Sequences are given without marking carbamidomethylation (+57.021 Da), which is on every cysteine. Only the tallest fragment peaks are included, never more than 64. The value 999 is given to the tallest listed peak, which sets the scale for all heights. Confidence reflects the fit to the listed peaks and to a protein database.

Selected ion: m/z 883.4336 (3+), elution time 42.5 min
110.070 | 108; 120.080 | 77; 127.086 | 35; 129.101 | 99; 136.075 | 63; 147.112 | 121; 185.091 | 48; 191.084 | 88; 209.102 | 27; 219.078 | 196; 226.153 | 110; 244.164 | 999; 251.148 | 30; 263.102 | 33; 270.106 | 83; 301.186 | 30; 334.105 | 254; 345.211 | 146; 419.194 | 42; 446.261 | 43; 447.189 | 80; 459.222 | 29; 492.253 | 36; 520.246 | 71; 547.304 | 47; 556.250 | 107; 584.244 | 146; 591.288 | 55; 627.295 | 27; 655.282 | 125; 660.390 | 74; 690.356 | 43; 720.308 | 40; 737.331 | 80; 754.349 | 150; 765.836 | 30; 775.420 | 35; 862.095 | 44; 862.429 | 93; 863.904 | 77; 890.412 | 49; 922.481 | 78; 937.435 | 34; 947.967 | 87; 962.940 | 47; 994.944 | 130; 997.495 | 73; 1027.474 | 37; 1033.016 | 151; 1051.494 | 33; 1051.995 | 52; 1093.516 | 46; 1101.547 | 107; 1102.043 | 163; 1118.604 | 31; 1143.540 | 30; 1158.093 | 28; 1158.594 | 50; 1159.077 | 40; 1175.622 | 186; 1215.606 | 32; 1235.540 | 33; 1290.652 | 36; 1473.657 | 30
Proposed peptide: M(+15.99)ADLHAVPRGMYDGPVFDLTTTPK (confidence 99%)
Modified residues: oxidation on M1
Calculated monoisotopic mass: 2647.2774 Da
Protein's organism: Homo sapiens
Precursor neutral mass: 2647.279 Da
Residues the ladder does not order: M1-A2, P8-Y12, P15-V16
Interpreted peaks:
147.112  y1
244.164  y2
345.211  y3
446.261  y4
547.304  y5
660.390  y6
775.420  y7
922.481  y8
1118.604  y10
1175.622  y11
1290.652  y12
947.967  y17(2+)
997.495  y18(2+)
1033.016  y19(2+)
1101.547  y20(2+)
1158.093  y21(2+)
1215.606  y22(2+)
219.078  b2
334.105  b3
447.189  b4
584.244  b5
655.282  b6
754.349  b7
1473.657  b13
737.331  b13(2+)
765.836  b14(2+)
863.904  b16(2+)
937.435  b17(2+)
994.944  b18(2+)
1051.494  b19(2+)
129.101  y1-18
226.153  y2-18
1158.594  y11-17
270.106  b3-64
520.246  b5-64
591.288  b6-64
690.356  b7-64
1143.540  b21-18(2+)
191.084  a2
419.194  a4
556.250  a5
862.095  prec-64(3+)
209.102  int. HA
251.148  int. LH
263.102  int. FD
459.222  int. PVFD
720.308  int. PRGMYD
110.070  imm(H)
120.080  imm(F)
136.075  imm(Y)
862.429  prec-64(3+) iso1
1051.995  b19(2+) iso1
1102.043  y20(2+) iso1

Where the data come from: The specimen is from Homo sapiens. Digestion protease: trypsin. Fragmentation method: HCD.